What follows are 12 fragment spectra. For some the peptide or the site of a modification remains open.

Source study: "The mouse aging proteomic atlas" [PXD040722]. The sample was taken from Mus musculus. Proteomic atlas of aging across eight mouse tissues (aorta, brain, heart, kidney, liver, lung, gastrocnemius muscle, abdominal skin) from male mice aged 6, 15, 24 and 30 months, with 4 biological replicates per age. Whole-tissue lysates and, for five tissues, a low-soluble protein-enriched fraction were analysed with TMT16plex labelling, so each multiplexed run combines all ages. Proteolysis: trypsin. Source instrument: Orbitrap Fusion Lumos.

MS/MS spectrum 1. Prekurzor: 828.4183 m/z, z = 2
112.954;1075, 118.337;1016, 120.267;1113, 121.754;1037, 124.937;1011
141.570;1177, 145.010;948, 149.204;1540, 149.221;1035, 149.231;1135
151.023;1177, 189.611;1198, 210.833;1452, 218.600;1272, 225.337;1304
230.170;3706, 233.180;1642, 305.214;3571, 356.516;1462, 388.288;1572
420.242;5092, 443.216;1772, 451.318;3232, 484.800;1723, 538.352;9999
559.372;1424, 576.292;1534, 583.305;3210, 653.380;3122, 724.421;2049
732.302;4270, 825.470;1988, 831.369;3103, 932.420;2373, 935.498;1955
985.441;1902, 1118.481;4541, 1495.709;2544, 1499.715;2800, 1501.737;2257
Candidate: [+304.2071]-DYC[+45.9877]VTAN[+0.9840]SK[+304.2071]
Posterior probability: 90%
Explained peaks: {"y1": 451.32, "y2": 538.35, "y3": 653.38, "y4": 724.42, "y5": 825.47, "b1": 420.24, "b2": 583.31, "b3": 732.30, "b4": 831.37, "b5": 932.42, "b7": 1118.48, "b6-18": 985.44, "cleaved tag": 305.21}

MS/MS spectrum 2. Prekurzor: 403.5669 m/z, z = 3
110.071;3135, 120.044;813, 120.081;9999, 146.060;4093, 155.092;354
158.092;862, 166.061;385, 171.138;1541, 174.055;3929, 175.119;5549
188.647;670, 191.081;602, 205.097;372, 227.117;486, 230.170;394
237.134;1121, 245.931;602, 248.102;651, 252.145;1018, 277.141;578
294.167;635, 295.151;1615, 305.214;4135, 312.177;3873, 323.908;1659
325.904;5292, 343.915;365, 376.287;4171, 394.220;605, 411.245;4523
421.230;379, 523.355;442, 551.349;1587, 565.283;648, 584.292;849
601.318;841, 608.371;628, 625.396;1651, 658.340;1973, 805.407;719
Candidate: [TMTpro]-VFGW[Trp->Kynurenin]VHR
Posterior probability: 90%
Precursor mass error: +0.2 ppm
Explained peaks: {"y1": 175.12, "y2": 312.18, "y3": 411.25, "y4": 601.32, "y5": 658.34, "y6": 805.41, "b2": 551.35, "b3": 608.37, "y1-17": 158.09, "y2-18": 294.17, "y2-17": 295.15, "y3-17": 394.22, "y4-17": 584.29, "a1": 376.29, "a2": 523.36, "int. FG": 205.10, "int. VH": 237.13, "int. GW[Trp->Kynurenin]": 248.10, "H immonium": 110.07, "F immonium": 120.08, "cleaved tag": 305.21}

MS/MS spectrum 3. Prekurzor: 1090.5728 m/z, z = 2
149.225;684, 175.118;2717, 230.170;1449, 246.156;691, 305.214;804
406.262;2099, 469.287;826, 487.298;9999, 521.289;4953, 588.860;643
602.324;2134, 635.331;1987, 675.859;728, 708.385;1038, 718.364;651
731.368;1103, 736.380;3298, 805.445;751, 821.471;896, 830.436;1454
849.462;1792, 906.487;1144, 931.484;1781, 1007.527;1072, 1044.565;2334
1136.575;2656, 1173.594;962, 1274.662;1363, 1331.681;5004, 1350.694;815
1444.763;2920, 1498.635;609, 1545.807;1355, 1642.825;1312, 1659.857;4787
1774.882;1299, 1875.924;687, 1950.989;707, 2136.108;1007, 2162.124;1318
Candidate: [TMTpro]-TDNTLGTEITVEDQLAR
Posterior probability: 99%
Precursor mass error: +0.8 ppm
Explained peaks: {"y1": 175.12, "y2": 246.16, "y4": 487.30, "y5": 602.32, "y6": 731.37, "y7": 830.44, "y8": 931.48, "y9": 1044.57, "y11": 1274.66, "y12": 1331.68, "y13": 1444.76, "y14": 1545.81, "y15": 1659.86, "y16": 1774.88, "b1": 406.26, "b2": 521.29, "b3": 635.33, "b4": 736.38, "b5": 849.46, "b6": 906.49, "b7": 1007.53, "b8": 1136.58, "y4-18": 469.29, "y15-17": 1642.83, "b4-18": 718.36, "a4": 708.39, "a5": 821.47, "cleaved tag": 305.21}

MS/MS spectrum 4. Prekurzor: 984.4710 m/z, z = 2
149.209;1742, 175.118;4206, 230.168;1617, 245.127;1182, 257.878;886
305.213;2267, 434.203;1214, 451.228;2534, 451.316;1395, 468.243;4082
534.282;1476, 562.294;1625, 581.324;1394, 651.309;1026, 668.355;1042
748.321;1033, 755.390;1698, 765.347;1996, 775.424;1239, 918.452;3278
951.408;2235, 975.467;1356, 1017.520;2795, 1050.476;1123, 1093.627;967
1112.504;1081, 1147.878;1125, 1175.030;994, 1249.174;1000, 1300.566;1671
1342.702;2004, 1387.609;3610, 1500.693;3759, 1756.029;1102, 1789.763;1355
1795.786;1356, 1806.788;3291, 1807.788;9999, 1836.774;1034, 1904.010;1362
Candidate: [TMTpro]-M[Dioxidation]ISSYVGENAEFER
Posterior probability: 90%
Precursor mass error: +0.4 ppm
Explained peaks: {"y1": 175.12, "y3": 451.23, "y5": 651.31, "y6": 765.35, "y8": 951.41, "y9": 1050.48, "y11": 1300.57, "y12": 1387.61, "y13": 1500.69, "b1": 468.24, "b2": 581.32, "b3": 668.36, "b4": 755.39, "b5": 918.45, "b6": 1017.52, "y3-17": 434.20, "y6-17": 748.32, "precursor-18(2+)": 975.47, "cleaved tag": 305.21}

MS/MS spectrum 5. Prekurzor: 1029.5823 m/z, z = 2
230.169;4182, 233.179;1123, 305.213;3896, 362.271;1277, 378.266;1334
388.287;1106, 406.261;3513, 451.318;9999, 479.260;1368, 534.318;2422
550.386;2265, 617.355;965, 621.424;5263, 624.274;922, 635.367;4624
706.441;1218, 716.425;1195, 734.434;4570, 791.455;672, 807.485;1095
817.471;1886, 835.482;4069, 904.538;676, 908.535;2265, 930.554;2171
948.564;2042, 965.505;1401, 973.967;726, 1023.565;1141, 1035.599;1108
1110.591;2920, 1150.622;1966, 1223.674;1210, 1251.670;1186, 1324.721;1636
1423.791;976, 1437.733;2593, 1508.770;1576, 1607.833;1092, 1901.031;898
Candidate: [TMTpro]-TQTVTISDTAN[Deamidated]AVK[TMTpro]
Posterior probability: 99%
Precursor mass error: -0.0 ppm
Explained peaks: {"y1": 451.32, "y2": 550.39, "y3": 621.42, "y5": 807.49, "y6": 908.54, "y7": 1023.57, "y8": 1110.59, "y9": 1223.67, "y10": 1324.72, "y11": 1423.79, "b1": 406.26, "b2": 534.32, "b3": 635.37, "b4": 734.43, "b5": 835.48, "b6": 948.56, "b7": 1035.60, "b8": 1150.62, "b9": 1251.67, "b11": 1437.73, "b12": 1508.77, "b13": 1607.83, "b3-18": 617.36, "b4-18": 716.43, "b5-18": 817.47, "b6-18": 930.55, "a1": 378.27, "a4": 706.44, "cleaved tag": 305.21}

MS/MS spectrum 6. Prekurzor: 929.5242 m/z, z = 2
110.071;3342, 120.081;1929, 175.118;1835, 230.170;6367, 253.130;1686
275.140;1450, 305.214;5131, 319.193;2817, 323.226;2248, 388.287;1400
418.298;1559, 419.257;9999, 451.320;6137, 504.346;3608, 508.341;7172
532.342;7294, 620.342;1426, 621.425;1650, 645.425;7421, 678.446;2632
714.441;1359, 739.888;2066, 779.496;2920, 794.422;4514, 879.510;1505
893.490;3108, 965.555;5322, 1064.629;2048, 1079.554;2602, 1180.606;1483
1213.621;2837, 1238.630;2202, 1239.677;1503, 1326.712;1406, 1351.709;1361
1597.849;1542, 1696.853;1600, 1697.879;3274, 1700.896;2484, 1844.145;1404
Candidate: [+304.2071]-NILC[+45.9877]VGETGIGK[+304.2071]
Posterior probability: 80%
Not ruled out: [+304.2071]-NILC[+45.9877]VGETGLGK[+304.2071] (5%)
I/L variants: identical fragment masses.
Explained peaks (first sequence): {"y1": 451.32, "y2": 508.34, "y3": 621.43, "y4": 678.45, "y5": 779.50, "y7": 965.56, "y8": 1064.63, "y9": 1213.62, "y10": 1326.71, "b1": 419.26, "b2": 532.34, "b3": 645.43, "b4": 794.42, "b5": 893.49, "b7": 1079.55, "b8": 1180.61, "a2": 504.35, "cleaved tag": 305.21}

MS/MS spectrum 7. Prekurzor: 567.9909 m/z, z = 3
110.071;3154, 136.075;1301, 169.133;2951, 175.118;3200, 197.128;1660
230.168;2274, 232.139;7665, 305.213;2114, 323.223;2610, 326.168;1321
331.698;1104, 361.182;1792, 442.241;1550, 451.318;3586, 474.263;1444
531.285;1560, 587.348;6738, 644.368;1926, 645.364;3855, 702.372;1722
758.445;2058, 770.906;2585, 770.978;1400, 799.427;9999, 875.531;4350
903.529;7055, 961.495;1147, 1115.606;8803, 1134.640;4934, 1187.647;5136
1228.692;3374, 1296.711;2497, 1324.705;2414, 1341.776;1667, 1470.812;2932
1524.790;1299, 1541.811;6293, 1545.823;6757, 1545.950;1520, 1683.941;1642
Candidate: [TMTpro]-RGSGLQPDLIEGR
Posterior probability: 99%
Precursor mass error: +0.9 ppm
Explained peaks: {"y1": 175.12, "y2": 232.14, "y3": 361.18, "y4": 474.26, "y5": 587.35, "y6": 702.37, "y7": 799.43, "b4(2+)": 331.70, "b6": 903.53, "b8": 1115.61, "b9": 1228.69, "b10": 1341.78, "b11": 1470.81, "b4-17": 645.36, "b5-17": 758.45, "a6": 875.53, "int. PDL": 326.17, "cleaved tag": 305.21}

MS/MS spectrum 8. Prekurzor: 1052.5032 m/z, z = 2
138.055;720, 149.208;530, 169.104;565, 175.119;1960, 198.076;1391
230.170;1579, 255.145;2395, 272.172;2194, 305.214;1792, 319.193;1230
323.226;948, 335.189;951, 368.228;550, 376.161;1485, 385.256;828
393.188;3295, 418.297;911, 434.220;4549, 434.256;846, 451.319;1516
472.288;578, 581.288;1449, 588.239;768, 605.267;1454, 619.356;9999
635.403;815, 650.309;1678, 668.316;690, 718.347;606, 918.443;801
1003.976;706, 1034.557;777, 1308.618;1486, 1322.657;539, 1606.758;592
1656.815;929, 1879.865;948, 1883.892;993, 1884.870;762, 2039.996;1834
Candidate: [TMTpro]-ENGTM[Oxidation]EIYQLPDW[Dioxidation]R
Posterior probability: 40%
Explained peaks: {"y1": 175.12, "y2": 393.19, "y4": 605.27, "y5": 718.35, "b1": 434.26, "y2-17": 376.16, "y4-17": 588.24, "b6-64": 918.44, "b9-64": 1322.66, "cleaved tag": 305.21}

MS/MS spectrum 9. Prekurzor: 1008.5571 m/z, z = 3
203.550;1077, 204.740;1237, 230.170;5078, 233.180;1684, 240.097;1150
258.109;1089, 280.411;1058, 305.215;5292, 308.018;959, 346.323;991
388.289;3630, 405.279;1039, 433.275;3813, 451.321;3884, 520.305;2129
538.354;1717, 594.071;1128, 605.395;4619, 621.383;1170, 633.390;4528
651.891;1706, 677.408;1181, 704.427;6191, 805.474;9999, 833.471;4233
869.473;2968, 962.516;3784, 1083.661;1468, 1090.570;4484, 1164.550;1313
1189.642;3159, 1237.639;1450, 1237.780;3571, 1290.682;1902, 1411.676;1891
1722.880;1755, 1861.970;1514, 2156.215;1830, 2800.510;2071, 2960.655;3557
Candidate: [TMTpro]-QSLAEEQVTAFVN[Deamidated]K[TMTpro]PSM[Oxidation]SK[TMTpro]
Posterior probability: 90%
Precursor mass error: +0.9 ppm
Explained peaks: {"y1": 451.32, "y2": 538.35, "y5": 869.47, "b1": 433.28, "b2": 520.31, "b3": 633.39, "b4": 704.43, "b5": 833.47, "b6": 962.52, "b7": 1090.57, "b8": 1189.64, "b9": 1290.68, "b13": 1722.88, "y6-64": 1237.78, "a1": 405.28, "a3": 605.40, "a5": 805.47, "int. EQ-18": 240.10, "int. EQ": 258.11, "cleaved tag": 305.22}

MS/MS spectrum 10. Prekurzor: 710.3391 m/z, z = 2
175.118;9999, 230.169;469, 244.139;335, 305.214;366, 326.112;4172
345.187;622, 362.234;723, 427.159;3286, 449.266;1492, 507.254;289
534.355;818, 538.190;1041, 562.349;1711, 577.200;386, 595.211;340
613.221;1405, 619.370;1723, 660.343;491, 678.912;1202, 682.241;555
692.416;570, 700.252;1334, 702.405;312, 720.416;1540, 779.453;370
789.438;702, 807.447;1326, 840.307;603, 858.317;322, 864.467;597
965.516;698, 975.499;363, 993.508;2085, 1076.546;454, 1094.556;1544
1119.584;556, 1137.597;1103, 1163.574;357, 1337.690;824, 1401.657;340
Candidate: [+304.2071]-GSLGTSGETC[+47.9847]R
Posterior probability: 40%
Explained peaks: {"y1": 175.12, "y2": 326.11, "y3": 427.16, "y5": 613.22, "y6": 700.25, "y8": 858.32, "b1": 362.23, "b2": 449.27, "b3": 562.35, "b4": 619.37, "b5": 720.42, "b6": 807.45, "b7": 864.47, "b8": 993.51, "b9": 1094.56, "y4-18": 538.19, "y5-18": 595.21, "y6-18": 682.24, "y8-18": 840.31, "b5-18": 702.41, "b6-18": 789.44, "b8-18": 975.50, "b9-18": 1076.55, "a3": 534.36, "a6": 779.45, "a8": 965.52, "cleaved tag": 305.21}

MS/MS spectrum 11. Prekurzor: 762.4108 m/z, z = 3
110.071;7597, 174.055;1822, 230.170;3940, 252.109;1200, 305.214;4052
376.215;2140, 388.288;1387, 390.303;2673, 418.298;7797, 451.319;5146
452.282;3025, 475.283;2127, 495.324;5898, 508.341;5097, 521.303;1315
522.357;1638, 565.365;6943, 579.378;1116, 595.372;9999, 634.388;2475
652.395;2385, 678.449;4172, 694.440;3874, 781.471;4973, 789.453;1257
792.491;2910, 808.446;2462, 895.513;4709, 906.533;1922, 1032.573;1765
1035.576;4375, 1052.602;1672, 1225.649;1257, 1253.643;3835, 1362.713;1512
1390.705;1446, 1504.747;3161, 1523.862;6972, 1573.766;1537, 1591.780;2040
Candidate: [TMTpro]-IFINNEW[Dioxidation]HNSVSGK[TMTpro]
Posterior probability: 90%
Precursor mass error: +0.4 ppm
Explained peaks: {"y1": 451.32, "y2": 508.34, "y3": 595.37, "y4": 694.44, "y5": 781.47, "y6": 895.51, "y7": 1032.57, "b1": 418.30, "b2": 565.37, "b3": 678.45, "b4": 792.49, "b5": 906.53, "b6": 1035.58, "b7": 1253.64, "b8": 1390.71, "b9": 1504.75, "b10": 1591.78, "b10-18": 1573.77, "a1": 390.30, "a7": 1225.65, "a8": 1362.71, "int. HN": 252.11, "H immonium": 110.07, "cleaved tag": 305.21}

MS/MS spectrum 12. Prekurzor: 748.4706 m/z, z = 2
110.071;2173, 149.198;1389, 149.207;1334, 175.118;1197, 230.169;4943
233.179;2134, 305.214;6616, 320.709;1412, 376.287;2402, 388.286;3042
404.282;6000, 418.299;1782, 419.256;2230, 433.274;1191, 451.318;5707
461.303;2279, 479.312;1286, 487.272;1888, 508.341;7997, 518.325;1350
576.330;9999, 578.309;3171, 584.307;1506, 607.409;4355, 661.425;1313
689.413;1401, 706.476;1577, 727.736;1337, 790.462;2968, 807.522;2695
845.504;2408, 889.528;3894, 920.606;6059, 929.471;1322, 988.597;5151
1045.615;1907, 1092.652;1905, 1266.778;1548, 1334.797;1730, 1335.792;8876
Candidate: [TMTpro]-VGN[Deamidated]LTVVGK[TMTpro]
Posterior probability: 99%
Precursor mass error: -0.0 ppm
Explained peaks: {"y1": 451.32, "y2": 508.34, "y3": 607.41, "y4": 706.48, "y5": 807.52, "y6": 920.61, "y7(2+)": 518.33, "y8": 1092.65, "b1": 404.28, "b2": 461.30, "b3": 576.33, "b4": 689.41, "b5": 790.46, "b6": 889.53, "b7": 988.60, "b8": 1045.62, "a1": 376.29, "cleaved tag": 305.21}